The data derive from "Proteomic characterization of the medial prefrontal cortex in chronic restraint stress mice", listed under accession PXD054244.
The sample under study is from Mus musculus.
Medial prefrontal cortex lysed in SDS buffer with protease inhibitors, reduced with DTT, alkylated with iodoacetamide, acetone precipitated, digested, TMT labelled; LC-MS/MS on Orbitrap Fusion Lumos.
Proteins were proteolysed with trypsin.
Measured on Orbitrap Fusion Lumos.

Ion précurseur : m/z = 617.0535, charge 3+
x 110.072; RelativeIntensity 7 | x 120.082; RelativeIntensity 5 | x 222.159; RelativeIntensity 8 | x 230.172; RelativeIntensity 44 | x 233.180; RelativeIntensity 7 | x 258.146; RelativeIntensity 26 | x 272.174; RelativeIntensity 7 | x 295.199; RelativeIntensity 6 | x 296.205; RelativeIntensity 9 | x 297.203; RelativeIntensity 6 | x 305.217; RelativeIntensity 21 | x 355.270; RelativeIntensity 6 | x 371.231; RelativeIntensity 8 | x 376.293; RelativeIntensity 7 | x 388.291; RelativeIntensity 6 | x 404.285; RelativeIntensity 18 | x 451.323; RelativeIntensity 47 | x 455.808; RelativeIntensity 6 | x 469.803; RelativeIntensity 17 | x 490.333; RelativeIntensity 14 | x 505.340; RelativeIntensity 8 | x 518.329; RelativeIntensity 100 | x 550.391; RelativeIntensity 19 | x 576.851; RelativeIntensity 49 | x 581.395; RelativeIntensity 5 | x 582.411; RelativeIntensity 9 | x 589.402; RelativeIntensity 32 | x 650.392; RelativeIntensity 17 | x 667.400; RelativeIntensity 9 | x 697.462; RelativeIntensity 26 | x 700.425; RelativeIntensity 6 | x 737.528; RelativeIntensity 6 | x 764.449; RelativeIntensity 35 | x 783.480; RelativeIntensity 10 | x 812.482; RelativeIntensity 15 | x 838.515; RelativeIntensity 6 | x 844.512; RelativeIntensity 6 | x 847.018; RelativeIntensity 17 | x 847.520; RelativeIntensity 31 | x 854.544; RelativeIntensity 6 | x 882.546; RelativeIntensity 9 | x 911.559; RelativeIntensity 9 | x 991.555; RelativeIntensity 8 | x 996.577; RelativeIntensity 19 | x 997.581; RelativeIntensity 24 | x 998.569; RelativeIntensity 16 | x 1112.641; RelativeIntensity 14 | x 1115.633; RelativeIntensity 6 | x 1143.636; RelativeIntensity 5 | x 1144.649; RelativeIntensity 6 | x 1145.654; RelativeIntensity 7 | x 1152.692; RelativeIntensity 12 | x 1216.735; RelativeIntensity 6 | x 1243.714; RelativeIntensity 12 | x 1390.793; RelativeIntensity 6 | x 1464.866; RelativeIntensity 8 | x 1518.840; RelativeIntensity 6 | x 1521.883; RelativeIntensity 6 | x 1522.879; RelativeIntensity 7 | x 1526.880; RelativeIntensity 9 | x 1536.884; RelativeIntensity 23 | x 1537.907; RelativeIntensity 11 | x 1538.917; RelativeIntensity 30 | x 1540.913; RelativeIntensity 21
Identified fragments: imm F = 120.08; whole tag = 305.22; y(1)+ = 451.32; b(3)++ = 469.80; y(2)+ = 550.39; b(5)++ = 576.85; b(6)++ = 650.39; y(3)+ = 697.46; b(1)+ = 737.53; y(4)+ = 812.48; y(5)+ = 911.56; y(7)+ = 1112.64; b(5)+ = 1152.69
ID: (+304.21)-K(+304.21)SNVDFVK(+304.21)
Probability: 99%
PTMs: a TMTpro tag on the N-terminus, a TMTpro tag on K1 and a TMTpro tag on K8 | Elemental formula: C66[13C]21H144N14[15N]6O22 | Calculated monoisotopic mass: 1848.1291 Da | Precursor mass error: +5.2 ppm | Protein: Heat shock 70 kDa protein 12A (Hspa12a, Q8K0U4) | Residues: 427-434 | Species: Mus musculus | Observed mass: 1848.139 Da | Order not shown by the fragments: S2-N3